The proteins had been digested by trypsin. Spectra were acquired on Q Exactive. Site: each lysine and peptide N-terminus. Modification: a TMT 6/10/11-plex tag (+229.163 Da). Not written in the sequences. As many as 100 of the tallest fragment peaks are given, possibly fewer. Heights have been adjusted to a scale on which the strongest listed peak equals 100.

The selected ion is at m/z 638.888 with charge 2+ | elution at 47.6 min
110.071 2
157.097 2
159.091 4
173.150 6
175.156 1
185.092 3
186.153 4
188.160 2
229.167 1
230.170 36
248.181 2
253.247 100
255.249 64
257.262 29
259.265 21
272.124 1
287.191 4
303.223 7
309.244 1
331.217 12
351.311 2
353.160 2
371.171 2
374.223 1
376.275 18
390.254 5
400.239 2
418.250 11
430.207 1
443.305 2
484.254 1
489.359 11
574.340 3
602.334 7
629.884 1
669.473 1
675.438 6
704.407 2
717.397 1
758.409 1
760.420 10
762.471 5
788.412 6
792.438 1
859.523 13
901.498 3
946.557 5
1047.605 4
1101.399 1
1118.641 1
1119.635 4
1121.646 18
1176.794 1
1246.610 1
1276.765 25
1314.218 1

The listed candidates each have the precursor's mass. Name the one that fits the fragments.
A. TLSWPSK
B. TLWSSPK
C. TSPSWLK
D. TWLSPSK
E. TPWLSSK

TSPSWLK (C). b and y ions that find a matching peak: 4 for A, 4 for B, 11 for C, 4 for D and 4 for E.

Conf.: very strong, 99%
Matched peaks: imm W (159.091), intact tag (230.170), internal-SPS (272.124), a1 (303.223), b1 (331.217), internal-PSW-H2O (353.160), internal-PSW (371.171), y1 (376.275), a2 (390.254), b2-H2O (400.239), b2 (418.250), internal-PSWL (484.254), y2 (489.359), a4 (574.340), b4 (602.334), parent-H2O 2+ (629.884), y3 (675.438), a5 (760.420), y4 (762.471), b5 (788.412), y5 (859.523), b6 (901.498), y6 (946.557), parent (1276.765)